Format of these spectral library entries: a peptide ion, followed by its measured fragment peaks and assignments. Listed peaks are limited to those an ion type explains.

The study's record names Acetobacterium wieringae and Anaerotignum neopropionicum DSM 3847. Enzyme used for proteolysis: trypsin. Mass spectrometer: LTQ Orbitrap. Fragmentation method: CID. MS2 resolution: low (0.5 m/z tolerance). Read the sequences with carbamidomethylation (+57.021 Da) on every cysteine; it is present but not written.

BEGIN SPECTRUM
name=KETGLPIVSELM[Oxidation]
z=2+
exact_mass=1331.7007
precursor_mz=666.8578
mass  height  annotation
258.1  42  b2+
279.2  66  y2+
495.1  230  y4+
529.3  766  b5+
530.3  70  b5+ isotope
594.2  123  y5+
657.9  114  p-H2O++
739.5  188  b7+
740.5  44  b7+ isotope
804.4  999  y7+
805.4  132  y7+ isotope
838.5  524  b8+
839.4  26  b8+ isotope
925.5  120  b9+
974.4  46  y9+
975.4  24  y9+ isotope
1054.5  177  b10+
1075.4  35  y10+
1167.6  336  b11+
1168.6  20  b11+ isotope
END SPECTRUM
Probability correct: 99%

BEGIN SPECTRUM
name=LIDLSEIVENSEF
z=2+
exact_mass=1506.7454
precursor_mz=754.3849
mass  height  annotation
625.3  678  y5+
671.1  369  b6+
724.4  999  y6+
784.2  975  b7+
883.2  579  b8+
1012.2  499  b9+
1126.3  216  b10+
1342.5  325  b12+
END SPECTRUM
Probability correct: 99%

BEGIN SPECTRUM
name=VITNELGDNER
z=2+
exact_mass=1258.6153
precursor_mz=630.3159
mass  height  annotation
185.1  32  a2+
304.3  43  y2+
418.4  95  y3+
524.3  336  y9++
533.3  128  y4+
539.4  77  b5-H2O+
540.2  103  b5-NH3+
557.3  180  b5+
590.4  883  y5+
621.5  999  p-H2O++
652.3  52  b6-H2O+
653.3  109  b6-NH3+
670.3  158  b6+
703.4  551  y6+
710.4  59  b7-NH3+
832.5  155  y7+
842.3  68  b8+
946.5  147  y8+
1047.4  747  y9+
1048.4  20  y9+ isotope
1085.5  30  b10+
END SPECTRUM
Probability correct: 99%